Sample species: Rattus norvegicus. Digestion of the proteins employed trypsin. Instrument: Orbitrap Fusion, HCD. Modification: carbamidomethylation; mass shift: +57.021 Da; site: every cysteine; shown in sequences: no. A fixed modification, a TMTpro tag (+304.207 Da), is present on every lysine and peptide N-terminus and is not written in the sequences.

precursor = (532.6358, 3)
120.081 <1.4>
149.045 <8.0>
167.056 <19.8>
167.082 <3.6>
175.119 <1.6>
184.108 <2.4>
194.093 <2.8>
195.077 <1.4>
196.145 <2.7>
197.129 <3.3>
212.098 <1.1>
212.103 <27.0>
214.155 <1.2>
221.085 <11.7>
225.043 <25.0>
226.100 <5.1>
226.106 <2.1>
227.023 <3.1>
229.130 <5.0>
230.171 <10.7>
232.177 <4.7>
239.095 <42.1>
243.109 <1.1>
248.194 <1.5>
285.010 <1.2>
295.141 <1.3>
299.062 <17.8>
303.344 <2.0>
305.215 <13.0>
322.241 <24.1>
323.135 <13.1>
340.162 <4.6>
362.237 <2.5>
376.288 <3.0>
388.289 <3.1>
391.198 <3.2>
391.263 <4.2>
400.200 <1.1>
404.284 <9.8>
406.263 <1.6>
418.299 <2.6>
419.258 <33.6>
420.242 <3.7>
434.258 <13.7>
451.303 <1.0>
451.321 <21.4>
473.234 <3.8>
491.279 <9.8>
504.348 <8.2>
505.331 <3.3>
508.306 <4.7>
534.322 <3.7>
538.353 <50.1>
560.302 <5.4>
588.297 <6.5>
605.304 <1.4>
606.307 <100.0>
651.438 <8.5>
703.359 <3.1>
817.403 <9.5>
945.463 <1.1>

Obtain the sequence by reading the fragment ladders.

Taking the precursor at m/z 532.6358 with its charge of 3+, we get a neutral mass of 1594.886 Da.

y series, read from the C-terminus, beginning at water plus a proton (19.018):
y1 451.321: +432.303 = K(+304.21)
y2 538.353: +87.032 = S
y3 651.438: +113.085 = L/I
What is left from the last y ion to MH+: 944.45 = a stretch that the mass alone does not identify

b series (read from the N-terminus; start 1.007, a proton):
b1 434.258: +433.251 = E with the terminal +304.21
b2 491.279: +57.021 = G
b3 606.307: +115.028 = D
b4 703.359: +97.052 = P
b5 817.403: +114.044 = N
b6 945.463: +128.060 = Q
Last b -> MH+ - H2O (whole peptide): 632.42 = a stretch that the mass alone does not identify

Peptide match EGDPNQLSK; calc. mass 1594.881 Da. The steps do not tell L from I, so the letters chosen there are not shown by the ladders.

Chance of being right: 99%
Marked peaks: intact tag (305.215) | internal PNQ (340.162) | a(1) (406.263) | b(1) (434.258) | y(1) (451.321) | b(2) (491.279) | y(2) (538.353) | b(3)-H2O (588.297) | b(3) (606.307) | y(3) (651.438) | b(4) (703.359) | b(5) (817.403) | b(6) (945.463)